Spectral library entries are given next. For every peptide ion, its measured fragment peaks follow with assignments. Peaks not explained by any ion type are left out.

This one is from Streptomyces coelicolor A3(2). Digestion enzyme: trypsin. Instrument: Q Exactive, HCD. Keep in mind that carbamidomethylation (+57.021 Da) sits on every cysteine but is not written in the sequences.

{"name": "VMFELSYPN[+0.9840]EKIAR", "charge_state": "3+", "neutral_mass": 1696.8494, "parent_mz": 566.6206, "mz_array": [102.055, 104.052, 120.080, 136.075, 175.118, 183.111, 201.122, 203.120, 213.085, 231.115, 246.154, 249.121, 277.116, 359.237, 414.729, 487.331, 616.373, 731.398, 810.443, 828.451, 1078.540], "intensity_array": [9, 12, 100, 51, 37, 9, 10, 55, 12, 19, 8, 33, 43, 11, 29, 19, 49, 34, 8, 68, 12], "ion": ["Imm-E", "Imm-M", "Imm-F", "Imm-Y", "y1", "internal LS-H2O", "internal LS", "a2", "internal PN[+0.9840]", "b2", "y2", "internal FE-CO", "internal FE", "y3", "y7++", "y4", "y5", "y6", "y7-H2O", "y7", "y9"]}
Probability: 99%